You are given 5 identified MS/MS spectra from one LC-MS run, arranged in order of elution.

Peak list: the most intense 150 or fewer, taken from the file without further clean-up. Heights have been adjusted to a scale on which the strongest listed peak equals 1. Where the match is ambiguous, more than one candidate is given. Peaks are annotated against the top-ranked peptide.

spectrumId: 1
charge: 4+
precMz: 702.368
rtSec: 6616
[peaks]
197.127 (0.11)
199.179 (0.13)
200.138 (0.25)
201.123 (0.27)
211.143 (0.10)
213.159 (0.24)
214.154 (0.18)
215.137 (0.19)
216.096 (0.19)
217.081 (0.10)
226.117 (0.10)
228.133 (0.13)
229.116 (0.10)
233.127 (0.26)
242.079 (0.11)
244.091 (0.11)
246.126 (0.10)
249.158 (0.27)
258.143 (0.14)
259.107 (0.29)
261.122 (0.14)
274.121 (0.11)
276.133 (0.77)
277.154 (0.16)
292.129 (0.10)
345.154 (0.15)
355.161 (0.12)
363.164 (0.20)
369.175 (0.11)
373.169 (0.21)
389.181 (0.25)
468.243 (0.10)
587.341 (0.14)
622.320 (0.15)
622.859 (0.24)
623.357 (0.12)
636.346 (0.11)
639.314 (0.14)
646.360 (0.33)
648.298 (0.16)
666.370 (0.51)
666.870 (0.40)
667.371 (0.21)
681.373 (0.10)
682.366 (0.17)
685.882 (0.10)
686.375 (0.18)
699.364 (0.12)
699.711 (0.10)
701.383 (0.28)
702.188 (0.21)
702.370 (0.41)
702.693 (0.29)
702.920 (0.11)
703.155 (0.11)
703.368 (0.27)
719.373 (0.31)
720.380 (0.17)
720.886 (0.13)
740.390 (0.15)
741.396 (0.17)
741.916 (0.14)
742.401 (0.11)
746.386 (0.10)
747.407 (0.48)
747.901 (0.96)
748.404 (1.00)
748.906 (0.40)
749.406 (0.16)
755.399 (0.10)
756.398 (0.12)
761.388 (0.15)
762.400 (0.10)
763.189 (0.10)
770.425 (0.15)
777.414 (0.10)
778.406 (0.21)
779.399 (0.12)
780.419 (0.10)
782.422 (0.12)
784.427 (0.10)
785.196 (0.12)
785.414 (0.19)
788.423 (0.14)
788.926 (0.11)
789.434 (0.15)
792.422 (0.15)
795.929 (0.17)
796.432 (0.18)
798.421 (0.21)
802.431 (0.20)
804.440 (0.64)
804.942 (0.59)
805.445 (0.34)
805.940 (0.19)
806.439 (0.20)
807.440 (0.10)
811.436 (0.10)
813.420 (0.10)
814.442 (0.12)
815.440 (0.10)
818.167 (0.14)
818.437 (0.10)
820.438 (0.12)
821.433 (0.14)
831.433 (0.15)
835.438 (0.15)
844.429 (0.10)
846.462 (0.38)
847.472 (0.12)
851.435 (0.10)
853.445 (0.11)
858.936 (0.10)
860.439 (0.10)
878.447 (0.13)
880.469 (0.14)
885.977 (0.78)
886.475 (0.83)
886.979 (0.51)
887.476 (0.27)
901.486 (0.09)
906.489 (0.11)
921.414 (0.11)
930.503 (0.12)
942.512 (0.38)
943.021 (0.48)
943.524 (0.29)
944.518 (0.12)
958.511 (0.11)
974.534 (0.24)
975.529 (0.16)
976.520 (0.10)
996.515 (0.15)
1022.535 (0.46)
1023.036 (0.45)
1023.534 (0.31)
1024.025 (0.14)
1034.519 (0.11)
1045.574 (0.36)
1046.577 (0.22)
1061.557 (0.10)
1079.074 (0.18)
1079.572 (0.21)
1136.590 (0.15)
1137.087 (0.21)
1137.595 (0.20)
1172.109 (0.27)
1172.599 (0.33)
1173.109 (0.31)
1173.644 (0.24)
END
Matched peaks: y6 = 646.360, y7 = 747.407, y9 = 974.534, y10 = 1045.574, y11++ = 587.341, y12++ = 622.859, y13++ = 666.370, y14++ = 747.901, y15++ = 804.440, y16++ = 885.977, y17++ = 942.512, y18++ = 1022.535, y19++ = 1079.074, y20++ = 1136.590, y21++ = 1172.109, b2 = 276.133, b3 = 363.164, b6 = 648.298, b7 = 761.388, b8 = 921.414, y15-NH3++ = 795.929, b2-NH3 = 259.107, b3-H2O = 345.154, internal SVA = 258.143, internal SVAD = 373.169, y12++ iso1 = 623.357, y13++ iso1 = 666.870, y13++ iso2 = 667.371, y14++ iso1 = 748.404, y14++ iso2 = 748.906, y14++ iso3 = 749.406, y15-NH3++ iso1 = 796.432, y15++ iso1 = 804.942, y15++ iso2 = 805.445, y15++ iso3 = 805.940, y16++ iso1 = 886.475, y16++ iso2 = 886.979, y16++ iso3 = 887.476, y17++ iso1 = 943.021, y17++ iso2 = 943.524, y9 iso1 = 975.529, y18++ iso1 = 1023.036, y18++ iso2 = 1023.534, y10 iso1 = 1046.577, y19++ iso1 = 1079.572, y20++ iso1 = 1137.087, y20++ iso2 = 1137.595
Peptide: FQSVADLC(cam)LYLYSAKAQVTGQSARK via the M+2 peak (0.99)

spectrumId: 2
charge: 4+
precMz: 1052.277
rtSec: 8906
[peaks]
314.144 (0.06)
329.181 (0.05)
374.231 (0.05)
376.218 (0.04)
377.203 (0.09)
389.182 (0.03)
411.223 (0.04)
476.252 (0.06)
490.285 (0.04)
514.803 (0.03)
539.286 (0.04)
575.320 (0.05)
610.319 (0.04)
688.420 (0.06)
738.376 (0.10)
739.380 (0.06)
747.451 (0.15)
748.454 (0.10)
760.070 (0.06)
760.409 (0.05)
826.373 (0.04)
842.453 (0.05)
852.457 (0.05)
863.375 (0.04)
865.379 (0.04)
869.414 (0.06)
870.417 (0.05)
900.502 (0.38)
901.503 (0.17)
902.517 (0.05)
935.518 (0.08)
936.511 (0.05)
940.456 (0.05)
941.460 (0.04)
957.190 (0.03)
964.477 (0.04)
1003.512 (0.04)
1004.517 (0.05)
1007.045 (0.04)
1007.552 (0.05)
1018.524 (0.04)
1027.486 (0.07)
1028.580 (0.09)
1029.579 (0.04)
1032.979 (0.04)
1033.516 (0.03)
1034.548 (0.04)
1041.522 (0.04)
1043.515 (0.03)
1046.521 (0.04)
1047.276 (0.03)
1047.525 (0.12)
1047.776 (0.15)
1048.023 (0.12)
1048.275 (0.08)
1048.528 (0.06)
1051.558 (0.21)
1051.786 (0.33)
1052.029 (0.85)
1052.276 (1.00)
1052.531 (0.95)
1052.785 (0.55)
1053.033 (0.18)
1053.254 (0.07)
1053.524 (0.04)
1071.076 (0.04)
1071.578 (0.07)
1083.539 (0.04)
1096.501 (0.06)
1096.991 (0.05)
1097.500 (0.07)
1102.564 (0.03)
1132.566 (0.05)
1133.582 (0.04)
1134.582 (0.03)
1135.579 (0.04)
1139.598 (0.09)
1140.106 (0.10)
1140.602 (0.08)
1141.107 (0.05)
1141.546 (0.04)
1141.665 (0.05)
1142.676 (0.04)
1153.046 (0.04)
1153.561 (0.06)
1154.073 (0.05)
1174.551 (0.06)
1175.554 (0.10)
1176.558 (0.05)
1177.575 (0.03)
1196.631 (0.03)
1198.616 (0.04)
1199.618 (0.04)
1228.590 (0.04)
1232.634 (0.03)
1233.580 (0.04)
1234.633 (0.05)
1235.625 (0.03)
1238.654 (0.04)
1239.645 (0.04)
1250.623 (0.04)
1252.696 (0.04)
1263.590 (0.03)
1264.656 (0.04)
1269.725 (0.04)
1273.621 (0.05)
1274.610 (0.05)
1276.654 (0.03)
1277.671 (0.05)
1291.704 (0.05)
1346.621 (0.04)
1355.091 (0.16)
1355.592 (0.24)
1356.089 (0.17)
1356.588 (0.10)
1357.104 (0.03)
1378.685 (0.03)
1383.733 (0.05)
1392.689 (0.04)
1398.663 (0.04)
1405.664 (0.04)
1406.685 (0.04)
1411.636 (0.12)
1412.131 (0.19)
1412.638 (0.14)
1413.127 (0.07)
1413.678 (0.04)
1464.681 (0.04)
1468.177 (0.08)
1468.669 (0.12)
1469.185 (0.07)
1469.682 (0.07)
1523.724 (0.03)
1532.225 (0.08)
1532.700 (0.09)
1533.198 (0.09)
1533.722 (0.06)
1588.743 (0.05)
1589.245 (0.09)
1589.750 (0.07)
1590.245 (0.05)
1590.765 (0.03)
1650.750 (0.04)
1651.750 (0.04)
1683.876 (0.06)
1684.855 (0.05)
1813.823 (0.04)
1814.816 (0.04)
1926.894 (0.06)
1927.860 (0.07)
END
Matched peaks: y3 = 377.203, y4 = 490.285, y6 = 688.420, y8 = 900.502, y9 = 1028.580, y9++ = 514.803, y10 = 1141.665, y11 = 1269.725, y17++ = 1007.045, y18++ = 1071.076, y19++ = 1139.598, y19+++ = 760.070, y21++ = 1277.671, b8 = 1004.517, b9 = 1132.566, b10 = 1263.590, b13 = 1650.750, b14 = 1813.823, b15 = 1926.894, b17++ = 1096.501, b18++ = 1153.046, b20+++ = 865.379, b21++ = 1355.091, b22++ = 1411.636, b23++ = 1468.177, b24++ = 1532.225, b25++ = 1588.743, b31+++ = 1276.654, y11-NH3 = 1252.696, b24-NH3++ = 1523.724, p-H2O++++ = 1047.276, p-NH3++++ = 1047.525, internal PDVV = 411.223, y19+++ iso1 = 760.409, y8 iso1 = 901.503, y17++ iso1 = 1007.552, y9 iso1 = 1029.579, p-NH3++++ iso1 = 1047.776, p-NH3++++ iso2 = 1048.023, p-NH3++++ iso3 = 1048.275, y18++ iso1 = 1071.578, y19++ iso1 = 1140.106, y19++ iso2 = 1140.602, y19++ iso3 = 1141.107, y10 iso1 = 1142.676, b21++ iso1 = 1355.592, b21++ iso2 = 1356.089, b21++ iso3 = 1356.588, b22++ iso1 = 1412.131, b22++ iso2 = 1412.638, b22++ iso3 = 1413.127, b23++ iso1 = 1468.669, b25++ iso1 = 1589.245, b25++ iso2 = 1589.750, b25++ iso3 = 1590.245, b13 iso1 = 1651.750, b14 iso1 = 1814.816
Peptide: EEDFTRILQMEEEYIHQLC(cam)EDIIQLKPDVVITEK via the M+2 peak (0.99)

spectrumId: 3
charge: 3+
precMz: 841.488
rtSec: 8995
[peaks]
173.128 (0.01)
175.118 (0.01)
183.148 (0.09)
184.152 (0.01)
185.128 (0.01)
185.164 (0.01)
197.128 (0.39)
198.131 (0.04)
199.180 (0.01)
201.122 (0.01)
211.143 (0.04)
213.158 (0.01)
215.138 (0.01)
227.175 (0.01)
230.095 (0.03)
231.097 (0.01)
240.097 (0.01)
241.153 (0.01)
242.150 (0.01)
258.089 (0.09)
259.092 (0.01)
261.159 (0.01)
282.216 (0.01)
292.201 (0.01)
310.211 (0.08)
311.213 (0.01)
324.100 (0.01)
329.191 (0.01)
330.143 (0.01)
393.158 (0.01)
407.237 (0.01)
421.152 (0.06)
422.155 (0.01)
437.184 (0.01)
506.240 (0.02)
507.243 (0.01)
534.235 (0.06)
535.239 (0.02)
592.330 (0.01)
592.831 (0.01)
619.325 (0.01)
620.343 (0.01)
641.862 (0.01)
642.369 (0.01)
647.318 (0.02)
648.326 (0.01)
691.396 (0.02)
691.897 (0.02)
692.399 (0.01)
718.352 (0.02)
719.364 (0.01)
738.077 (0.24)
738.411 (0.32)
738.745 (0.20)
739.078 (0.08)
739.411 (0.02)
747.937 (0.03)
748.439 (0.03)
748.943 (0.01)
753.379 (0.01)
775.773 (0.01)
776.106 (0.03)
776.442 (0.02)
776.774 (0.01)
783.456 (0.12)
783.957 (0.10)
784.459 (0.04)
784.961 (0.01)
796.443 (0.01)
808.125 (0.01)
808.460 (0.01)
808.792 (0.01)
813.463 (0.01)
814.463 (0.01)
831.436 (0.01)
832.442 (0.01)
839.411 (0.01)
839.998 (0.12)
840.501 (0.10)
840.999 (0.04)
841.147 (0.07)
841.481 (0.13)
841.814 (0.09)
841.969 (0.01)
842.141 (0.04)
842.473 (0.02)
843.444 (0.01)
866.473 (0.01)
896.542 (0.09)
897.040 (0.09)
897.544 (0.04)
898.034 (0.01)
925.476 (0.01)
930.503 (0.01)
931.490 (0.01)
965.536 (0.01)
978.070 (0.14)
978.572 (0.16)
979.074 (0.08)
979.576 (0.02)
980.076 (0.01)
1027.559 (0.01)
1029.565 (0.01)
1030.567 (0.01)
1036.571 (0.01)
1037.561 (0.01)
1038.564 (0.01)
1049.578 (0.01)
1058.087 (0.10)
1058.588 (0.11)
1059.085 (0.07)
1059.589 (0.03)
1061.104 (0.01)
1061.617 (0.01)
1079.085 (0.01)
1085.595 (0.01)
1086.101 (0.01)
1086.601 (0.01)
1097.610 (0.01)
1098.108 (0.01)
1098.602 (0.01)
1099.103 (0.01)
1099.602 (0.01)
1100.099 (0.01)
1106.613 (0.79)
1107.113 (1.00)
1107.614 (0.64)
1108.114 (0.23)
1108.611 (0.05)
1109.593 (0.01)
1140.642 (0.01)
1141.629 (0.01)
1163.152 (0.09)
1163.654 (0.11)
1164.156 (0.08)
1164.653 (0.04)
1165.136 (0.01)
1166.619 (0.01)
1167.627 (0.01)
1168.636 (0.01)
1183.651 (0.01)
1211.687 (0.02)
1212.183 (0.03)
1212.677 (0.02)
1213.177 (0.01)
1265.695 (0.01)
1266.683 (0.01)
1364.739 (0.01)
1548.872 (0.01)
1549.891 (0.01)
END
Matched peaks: y1 = 175.118, y3 = 329.191, y7 = 813.463, y7++ = 407.237, y11 = 1183.651, y11++ = 592.330, y12++ = 641.862, y13++ = 691.396, y14++ = 747.937, y15++ = 783.456, y17++ = 896.542, y18++ = 978.070, y19++ = 1058.087, y20++ = 1106.613, y20+++ = 738.077, y21++ = 1163.152, y21+++ = 775.773, y22++ = 1211.687, y22+++ = 808.125, b2 = 197.128, b3 = 310.211, b7 = 843.444, b9 = 1027.559, b10 = 1140.642, y7-NH3 = 796.443, y8-NH3 = 925.476, y9-NH3 = 1038.564, y10-NH3 = 1109.593, y11-NH3 = 1166.619, y12-NH3 = 1265.695, y15-NH3 = 1548.872, y19-NH3++ = 1049.578, y20-H2O++ = 1097.610, y20-NH3++ = 1098.108, b3-H2O = 292.201, a3 = 282.216, p+++ = 841.147, internal PI-CO = 183.148, internal IA = 185.128, internal LV-CO = 185.164, internal LI-CO = 199.180, internal PI = 211.143, internal LV = 213.158, internal LI = 227.175, internal PC(cam)-CO = 230.095, internal QI = 242.150, internal PC(cam) = 258.089, internal C(cam)Y = 324.100, internal PC(cam)Y = 421.152, internal C(cam)YL = 437.184, internal IPC(cam)Y = 534.235, internal PC(cam)YLI = 647.318, internal PC(cam)YLIA = 718.352, internal PI-CO iso1 = 184.152, b2 iso1 = 198.131, internal PC(cam)-CO iso1 = 231.097, internal PC(cam) iso1 = 259.092, b3 iso1 = 311.213, internal PC(cam)Y iso1 = 422.155, internal IPC(cam)Y iso1 = 535.239, y11++ iso1 = 592.831, y12++ iso1 = 642.369, internal PC(cam)YLI iso1 = 648.326, y13++ iso1 = 691.897, y13++ iso2 = 692.399, y20+++ iso1 = 738.411, y20+++ iso2 = 738.745, y20+++ iso3 = 739.078, y14++ iso1 = 748.439, y14++ iso2 = 748.943, y21+++ iso1 = 776.106, y21+++ iso2 = 776.442, y21+++ iso3 = 776.774, y15++ iso1 = 783.957, y15++ iso2 = 784.459, y15++ iso3 = 784.961, y22+++ iso1 = 808.460, y22+++ iso2 = 808.792, y7 iso1 = 814.463, p+++ iso1 = 841.481, p+++ iso2 = 841.814, p+++ iso3 = 842.141, y17++ iso1 = 897.040, y17++ iso2 = 897.544, y18++ iso1 = 978.572, y18++ iso2 = 979.074, y18++ iso3 = 979.576, y19++ iso1 = 1058.588, y19++ iso2 = 1059.085, y19++ iso3 = 1059.589, y20-NH3++ iso1 = 1098.602, y20-NH3++ iso2 = 1099.103, y20-NH3++ iso3 = 1099.602, y20++ iso1 = 1107.113, y20++ iso2 = 1107.614, y20++ iso3 = 1108.114, y21++ iso1 = 1163.654, y21++ iso2 = 1164.156, y21++ iso3 = 1164.653, y11-NH3 iso1 = 1167.627, y11-NH3 iso2 = 1168.636, y22++ iso1 = 1212.183, y22++ iso2 = 1212.677, y22++ iso3 = 1213.177
Peptide: VPIPC(cam)YLIALVVGALESRQIGPR via the M+1 peak (0.99)

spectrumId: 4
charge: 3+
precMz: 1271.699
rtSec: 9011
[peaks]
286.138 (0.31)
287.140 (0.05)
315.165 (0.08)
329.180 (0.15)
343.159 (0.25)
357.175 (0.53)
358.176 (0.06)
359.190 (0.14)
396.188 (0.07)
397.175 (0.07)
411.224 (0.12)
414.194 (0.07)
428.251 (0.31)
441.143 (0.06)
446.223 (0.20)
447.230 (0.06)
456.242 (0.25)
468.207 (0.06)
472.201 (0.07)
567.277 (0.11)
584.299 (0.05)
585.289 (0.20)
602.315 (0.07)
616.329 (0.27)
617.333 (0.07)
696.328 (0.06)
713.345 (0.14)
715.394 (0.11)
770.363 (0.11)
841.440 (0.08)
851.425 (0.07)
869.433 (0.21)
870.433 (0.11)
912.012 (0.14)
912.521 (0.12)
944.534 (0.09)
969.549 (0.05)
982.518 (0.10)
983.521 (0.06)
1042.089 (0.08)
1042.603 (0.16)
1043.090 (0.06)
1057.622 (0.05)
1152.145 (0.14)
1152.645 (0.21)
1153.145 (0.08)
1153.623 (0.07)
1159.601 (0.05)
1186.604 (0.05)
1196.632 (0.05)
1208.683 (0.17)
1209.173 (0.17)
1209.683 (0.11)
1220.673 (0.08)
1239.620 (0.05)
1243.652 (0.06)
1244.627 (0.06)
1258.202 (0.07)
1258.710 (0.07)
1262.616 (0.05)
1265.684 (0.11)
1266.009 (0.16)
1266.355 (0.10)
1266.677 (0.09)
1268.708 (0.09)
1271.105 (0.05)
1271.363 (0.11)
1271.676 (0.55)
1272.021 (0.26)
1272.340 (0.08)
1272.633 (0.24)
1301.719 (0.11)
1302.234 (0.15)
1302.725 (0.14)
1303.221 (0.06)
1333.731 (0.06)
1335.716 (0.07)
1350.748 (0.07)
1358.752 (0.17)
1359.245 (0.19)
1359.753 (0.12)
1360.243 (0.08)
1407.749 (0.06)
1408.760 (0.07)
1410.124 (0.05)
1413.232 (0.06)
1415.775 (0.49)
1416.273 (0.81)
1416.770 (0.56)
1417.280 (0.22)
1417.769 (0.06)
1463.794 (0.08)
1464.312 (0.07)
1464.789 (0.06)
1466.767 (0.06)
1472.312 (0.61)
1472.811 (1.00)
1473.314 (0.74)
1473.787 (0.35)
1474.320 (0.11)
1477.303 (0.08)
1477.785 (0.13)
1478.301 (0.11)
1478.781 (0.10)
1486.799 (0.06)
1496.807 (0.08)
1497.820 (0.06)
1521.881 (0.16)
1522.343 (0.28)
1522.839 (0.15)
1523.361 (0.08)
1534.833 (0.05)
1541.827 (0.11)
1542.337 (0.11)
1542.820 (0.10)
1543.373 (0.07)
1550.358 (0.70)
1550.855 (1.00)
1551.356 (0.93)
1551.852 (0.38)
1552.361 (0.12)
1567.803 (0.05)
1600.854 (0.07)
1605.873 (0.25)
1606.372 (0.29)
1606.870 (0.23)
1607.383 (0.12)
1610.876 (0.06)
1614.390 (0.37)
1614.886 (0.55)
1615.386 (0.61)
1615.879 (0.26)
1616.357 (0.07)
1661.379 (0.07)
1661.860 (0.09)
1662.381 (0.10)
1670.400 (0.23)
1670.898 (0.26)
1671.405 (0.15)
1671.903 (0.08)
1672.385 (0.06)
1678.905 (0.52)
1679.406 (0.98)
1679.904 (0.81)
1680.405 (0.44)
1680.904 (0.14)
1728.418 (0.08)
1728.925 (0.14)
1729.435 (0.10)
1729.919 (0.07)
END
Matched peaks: y3 = 359.190, y4 = 446.223, y6 = 616.329, y7 = 715.394, y9 = 944.534, y10 = 1057.622, y11 = 1220.673, y13 = 1496.807, y16++ = 912.012, y18++ = 1042.089, y20++ = 1152.145, y21++ = 1208.683, y22++ = 1258.202, y23++ = 1301.719, y24++ = 1358.752, y25++ = 1415.775, y26++ = 1472.312, y28++ = 1550.358, y29++ = 1614.390, y30++ = 1678.905, y31++ = 1728.418, b3 = 286.138, b4 = 357.175, b5 = 456.242, b6 = 585.289, b7 = 713.345, b8 = 770.363, b9 = 869.433, b10 = 982.518, y26-NH3++ = 1463.794, y28-NH3++ = 1541.827, y29-NH3++ = 1605.873, y30-NH3++ = 1670.400, b6-H2O = 567.277, b9-H2O = 851.425, a4 = 329.180, a5 = 428.251, a9 = 841.440, p-NH3+++ = 1265.684, internal GDAV = 343.159, internal VEQG = 414.194, b3 iso1 = 287.140, b4 iso1 = 358.176, y4 iso1 = 447.230, y6 iso1 = 617.333, b9 iso1 = 870.433, y16++ iso1 = 912.521, b10 iso1 = 983.521, y20++ iso1 = 1152.645, y20++ iso2 = 1153.145, y22++ iso1 = 1258.710, p-NH3+++ iso1 = 1266.009, p-NH3+++ iso2 = 1266.355, y24++ iso1 = 1359.245, y24++ iso2 = 1359.753, y24++ iso3 = 1360.243, y25++ iso1 = 1416.273, y25++ iso2 = 1416.770, y25++ iso3 = 1417.280, y26++ iso1 = 1472.811, y26++ iso2 = 1473.314, y13 iso1 = 1497.820, y28-NH3++ iso1 = 1542.337, y28++ iso1 = 1550.855, y28++ iso2 = 1551.356, y28++ iso3 = 1551.852, y29-NH3++ iso1 = 1606.372, y29-NH3++ iso2 = 1606.870, y29-NH3++ iso3 = 1607.383, y29++ iso1 = 1614.886, y29++ iso2 = 1615.386, y29++ iso3 = 1615.879, y30-NH3++ iso1 = 1670.898, y30-NH3++ iso2 = 1671.405, y30-NH3++ iso3 = 1671.903, y30++ iso1 = 1679.406, y30++ iso2 = 1679.904, y30++ iso3 = 1680.405, y31++ iso1 = 1728.925, y31++ iso2 = 1729.435
Peptide: LGDAVEQGVINNSVLGYFIGRIYLYLTKVGISPDK via the M+1 peak (0.99)

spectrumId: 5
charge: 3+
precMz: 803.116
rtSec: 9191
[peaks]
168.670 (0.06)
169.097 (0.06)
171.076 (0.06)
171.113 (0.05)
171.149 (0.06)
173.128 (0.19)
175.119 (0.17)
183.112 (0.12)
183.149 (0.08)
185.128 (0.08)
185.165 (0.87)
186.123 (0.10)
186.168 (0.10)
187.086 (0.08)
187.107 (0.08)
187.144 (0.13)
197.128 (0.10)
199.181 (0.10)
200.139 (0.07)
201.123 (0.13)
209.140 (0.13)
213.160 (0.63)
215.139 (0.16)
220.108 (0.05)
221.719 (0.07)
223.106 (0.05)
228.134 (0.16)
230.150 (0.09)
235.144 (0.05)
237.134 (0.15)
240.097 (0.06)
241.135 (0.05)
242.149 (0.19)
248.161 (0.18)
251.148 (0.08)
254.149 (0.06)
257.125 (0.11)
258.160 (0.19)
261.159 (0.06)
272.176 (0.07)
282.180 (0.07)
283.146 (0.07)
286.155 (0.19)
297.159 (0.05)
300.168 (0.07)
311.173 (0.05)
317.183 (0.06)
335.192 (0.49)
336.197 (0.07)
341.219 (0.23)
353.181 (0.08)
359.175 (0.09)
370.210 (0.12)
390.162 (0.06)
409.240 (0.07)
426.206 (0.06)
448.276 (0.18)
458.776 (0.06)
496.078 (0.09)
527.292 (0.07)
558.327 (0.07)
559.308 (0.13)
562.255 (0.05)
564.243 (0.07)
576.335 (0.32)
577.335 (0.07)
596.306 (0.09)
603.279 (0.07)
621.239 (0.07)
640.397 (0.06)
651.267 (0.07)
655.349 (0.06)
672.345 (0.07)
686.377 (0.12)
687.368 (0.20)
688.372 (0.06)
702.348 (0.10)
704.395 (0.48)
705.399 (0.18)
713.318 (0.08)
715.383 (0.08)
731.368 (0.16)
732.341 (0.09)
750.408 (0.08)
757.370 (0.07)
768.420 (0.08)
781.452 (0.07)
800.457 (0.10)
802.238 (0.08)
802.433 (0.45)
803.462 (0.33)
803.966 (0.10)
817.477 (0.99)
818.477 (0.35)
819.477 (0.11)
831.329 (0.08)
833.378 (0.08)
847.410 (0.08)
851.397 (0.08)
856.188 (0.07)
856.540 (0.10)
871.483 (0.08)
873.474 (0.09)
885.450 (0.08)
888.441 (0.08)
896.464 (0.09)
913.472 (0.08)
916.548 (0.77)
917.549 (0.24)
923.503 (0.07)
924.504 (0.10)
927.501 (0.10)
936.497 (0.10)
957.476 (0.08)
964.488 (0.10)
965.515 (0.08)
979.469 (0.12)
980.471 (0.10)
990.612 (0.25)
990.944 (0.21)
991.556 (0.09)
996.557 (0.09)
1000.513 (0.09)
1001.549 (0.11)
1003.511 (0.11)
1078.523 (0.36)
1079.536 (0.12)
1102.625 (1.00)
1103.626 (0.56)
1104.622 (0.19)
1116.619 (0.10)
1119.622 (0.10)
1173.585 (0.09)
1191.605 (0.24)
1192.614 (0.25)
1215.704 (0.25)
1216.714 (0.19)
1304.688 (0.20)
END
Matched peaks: y2 = 248.161, y3 = 335.192, y4 = 448.276, y5 = 576.335, y6 = 704.395, y7 = 817.477, y7++ = 409.240, y8 = 916.548, y8++ = 458.776, y9 = 1102.625, y10 = 1215.704, b2 = 213.160, b8 = 851.397, b9 = 964.488, b10 = 1078.523, b11 = 1191.605, b12 = 1304.688, y2-H2O = 230.150, y3-H2O = 317.183, y5-H2O = 558.327, y5-NH3 = 559.308, y6-H2O = 686.377, y6-NH3 = 687.368, y7-NH3 = 800.457, b3-H2O = 282.180, b7-H2O = 702.348, b8-H2O = 833.378, a2 = 185.165, internal VS-H2O = 169.097, internal LS-CO = 173.128, internal LS-H2O = 183.112, internal VS = 187.107, internal LN-CO = 200.139, internal LS = 201.123, internal LN = 228.134, internal LQ = 242.149, internal QQ = 257.125, internal WV-CO = 258.160, internal LW-CO = 272.176, internal WV = 286.155, internal LW = 300.168, internal LNL = 341.219, internal MLN = 359.175, internal LQQ = 370.210, a2 iso1 = 186.168, y3 iso1 = 336.197, y5 iso1 = 577.335, y6-NH3 iso1 = 688.372, y6 iso1 = 705.399, y7 iso1 = 818.477, y7 iso2 = 819.477, y8 iso1 = 917.549, y9 iso1 = 1103.626, y9 iso2 = 1104.622, b11 iso1 = 1192.614, y10 iso1 = 1216.714
Peptide: LVSTDGFMLNLLWVLQQLSTK via the M+1 peak (0.99)

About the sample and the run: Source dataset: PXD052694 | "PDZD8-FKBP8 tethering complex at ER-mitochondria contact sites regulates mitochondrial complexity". The biological source of the sample is Mus musculus. Experimental condition: strain: Neuro2a; material: cells; genotype: Pdzd8-V5-TurboID knock-in; treatment: biotin; dose: 50 µM; time: 30 min; medium: DMEM complete; extract: streptavidin-enriched biotinylated peptides. Digestion: trypsin. MS used: Q Exactive.